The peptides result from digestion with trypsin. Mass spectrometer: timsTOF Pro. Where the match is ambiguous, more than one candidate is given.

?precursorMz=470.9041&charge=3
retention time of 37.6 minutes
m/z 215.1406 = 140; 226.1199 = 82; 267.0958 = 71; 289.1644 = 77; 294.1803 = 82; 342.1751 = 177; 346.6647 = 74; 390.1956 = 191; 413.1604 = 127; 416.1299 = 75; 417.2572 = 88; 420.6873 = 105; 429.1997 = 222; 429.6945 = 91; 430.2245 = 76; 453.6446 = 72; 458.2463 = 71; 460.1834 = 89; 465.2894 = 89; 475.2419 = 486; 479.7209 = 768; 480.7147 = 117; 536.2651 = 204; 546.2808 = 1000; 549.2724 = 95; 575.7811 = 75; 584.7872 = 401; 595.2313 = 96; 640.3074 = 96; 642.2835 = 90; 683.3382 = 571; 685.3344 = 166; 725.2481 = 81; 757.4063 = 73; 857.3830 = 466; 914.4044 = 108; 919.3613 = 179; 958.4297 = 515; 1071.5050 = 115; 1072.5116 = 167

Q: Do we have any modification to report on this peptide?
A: Yes, it is modified: propionamide on C6.

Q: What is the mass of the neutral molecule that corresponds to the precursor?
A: 1409.690 Da, which is the difference m/z − 1.00728 multiplied by 3.

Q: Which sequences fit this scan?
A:
  LEPITC[Propionamide]HAWNR: 99%

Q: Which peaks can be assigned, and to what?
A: 289.1644 -> y(2); 475.2419 -> y(3); 546.2808 -> y(4); 683.3382 -> y(5); 342.1751 -> y(5) 2+; 857.3830 -> y(6); 429.1997 -> y(6) 2+; 958.4297 -> y(7); 479.7209 -> y(7) 2+; 1071.5050 -> y(8); 536.2651 -> y(8) 2+; 584.7872 -> y(9) 2+; 390.1956 -> y(9) 3+; 420.6873 -> y(6)-NH3 2+; 575.7811 -> y(9)-H2O 2+; 640.3074 -> y(10)-H2O 2+; 215.1406 -> a(2); 413.1604 -> int. TC[Propionamide]H